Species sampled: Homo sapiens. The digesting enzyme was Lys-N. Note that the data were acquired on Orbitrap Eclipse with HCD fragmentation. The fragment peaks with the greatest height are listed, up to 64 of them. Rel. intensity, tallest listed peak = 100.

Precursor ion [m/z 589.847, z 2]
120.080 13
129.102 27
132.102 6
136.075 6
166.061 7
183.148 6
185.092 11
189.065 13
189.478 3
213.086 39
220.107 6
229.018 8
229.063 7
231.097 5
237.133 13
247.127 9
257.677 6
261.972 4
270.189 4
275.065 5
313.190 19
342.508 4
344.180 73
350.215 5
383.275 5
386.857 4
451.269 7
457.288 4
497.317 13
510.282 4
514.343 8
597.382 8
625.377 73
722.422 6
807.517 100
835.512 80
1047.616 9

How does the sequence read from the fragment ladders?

Since the precursor at m/z 589.847 has charge 2+, its neutral mass is 1177.679 Da.

From a start of water plus a proton (19.018), the y ions read from the C-terminal end:
y1 132.102: +113.084 = L/I
y2 247.127: +115.025 = D
y3 344.180: +97.053 = P
From: last y ion; to: whole peptide (MH+); difference: 834.51 = residues left unassigned

Take a proton (1.007) as the start and read the b series from the N-terminus:
b2 270.189: +269.182 = possibly L/I + R
b3 383.275: +113.086 = L/I
b4 497.317: +114.042 = N
b5 625.377: +128.060 = Q
b6 722.422: +97.045 = P
b7 835.512: +113.090 = L/I
Spacing between the final b ion and MH+ minus water: 325.16 = residues left unassigned

Partial sequence: {269.182}LNQPLPDL. L is written for L/I.

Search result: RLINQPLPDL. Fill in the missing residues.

269.182 = RL (calculated 269.185)
Peptide mass: 1177.682 Da (calculated).

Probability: 99%
Peaks accounted for: y1+ at 132.102; int. PD-CO at 185.092; int. PD at 213.086; y2+ at 247.127; b2+ at 270.189; b5++ at 313.190; y3+ at 344.180; b3+ at 383.275; b4+ at 497.317; a5+ at 597.382; b5+ at 625.377; b6+ at 722.422; a7+ at 807.517; b7+ at 835.512